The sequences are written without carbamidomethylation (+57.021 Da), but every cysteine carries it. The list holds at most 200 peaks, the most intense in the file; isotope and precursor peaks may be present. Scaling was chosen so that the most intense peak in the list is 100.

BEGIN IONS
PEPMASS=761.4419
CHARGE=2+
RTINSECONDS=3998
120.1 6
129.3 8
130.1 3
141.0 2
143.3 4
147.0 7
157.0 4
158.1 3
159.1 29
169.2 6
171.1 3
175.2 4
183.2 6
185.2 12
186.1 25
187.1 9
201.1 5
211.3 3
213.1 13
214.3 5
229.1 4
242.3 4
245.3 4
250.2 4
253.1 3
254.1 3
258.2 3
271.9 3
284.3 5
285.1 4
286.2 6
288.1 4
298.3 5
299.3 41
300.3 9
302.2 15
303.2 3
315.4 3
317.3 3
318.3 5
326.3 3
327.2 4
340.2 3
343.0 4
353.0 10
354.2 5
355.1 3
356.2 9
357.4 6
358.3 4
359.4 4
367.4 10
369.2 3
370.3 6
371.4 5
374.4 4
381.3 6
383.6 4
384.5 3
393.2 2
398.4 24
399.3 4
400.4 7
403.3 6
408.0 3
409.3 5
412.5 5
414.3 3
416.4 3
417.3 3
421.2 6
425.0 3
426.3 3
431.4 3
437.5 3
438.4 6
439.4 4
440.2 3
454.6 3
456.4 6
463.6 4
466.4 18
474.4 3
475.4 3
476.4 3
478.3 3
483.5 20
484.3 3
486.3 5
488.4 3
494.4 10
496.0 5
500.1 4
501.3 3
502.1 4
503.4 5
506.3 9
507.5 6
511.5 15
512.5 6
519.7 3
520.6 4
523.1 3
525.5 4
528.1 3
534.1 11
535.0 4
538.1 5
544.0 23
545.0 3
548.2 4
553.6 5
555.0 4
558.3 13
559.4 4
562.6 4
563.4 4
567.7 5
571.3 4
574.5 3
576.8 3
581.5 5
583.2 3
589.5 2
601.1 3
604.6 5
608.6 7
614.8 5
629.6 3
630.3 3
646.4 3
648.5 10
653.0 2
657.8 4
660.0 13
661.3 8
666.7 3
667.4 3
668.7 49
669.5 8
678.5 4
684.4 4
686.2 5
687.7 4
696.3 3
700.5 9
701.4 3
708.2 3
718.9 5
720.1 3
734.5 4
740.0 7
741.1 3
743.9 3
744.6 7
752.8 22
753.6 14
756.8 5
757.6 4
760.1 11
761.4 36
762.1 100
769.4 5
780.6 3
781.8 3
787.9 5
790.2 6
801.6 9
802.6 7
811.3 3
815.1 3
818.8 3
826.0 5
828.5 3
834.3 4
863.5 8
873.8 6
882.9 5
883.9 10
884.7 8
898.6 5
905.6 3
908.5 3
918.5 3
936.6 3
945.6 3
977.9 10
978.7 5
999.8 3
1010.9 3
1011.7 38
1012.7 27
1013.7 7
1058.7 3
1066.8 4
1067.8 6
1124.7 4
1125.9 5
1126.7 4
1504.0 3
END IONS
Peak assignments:
y1	175.2
y6	558.3
y7	629.6
y8	700.5
y9	801.6
y11	1011.7
y11^2	506.3
y12	1124.7
b2	186.1
b3	299.3
b4	398.4
b5	511.5
b6	608.6
b2-NH3	169.2
b4-NH3	381.3
b5-NH3	494.4
a4	370.3
a5	483.5
p-H2O^2	752.8
b4 isotope	399.3
b5 isotope	512.5
y6 isotope	559.4
y8 isotope	701.4
y11 isotope	1012.7
Peptide call: GQLVIPITAAGPGTAR
Probability correct: 99%
PTMs: none | Elemental formula: C67H116N20O20 | Monoisotopic mass: 1520.8675 Da | Bond coverage: 10 of 15 | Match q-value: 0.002 | Measured neutral mass: 1520.869 Da

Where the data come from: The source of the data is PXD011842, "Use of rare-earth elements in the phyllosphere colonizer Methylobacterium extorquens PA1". The biological source of the sample is Methylorubrum extorquens PA1. Experimental condition: strain: PA1; material: bacterial cells. Proteins were subjected to digestion with trypsin. The peptide ions were fragmented by HCD; the mass spectrometer was Orbitrap Fusion. Fragment tolerance: 0.5 m/z.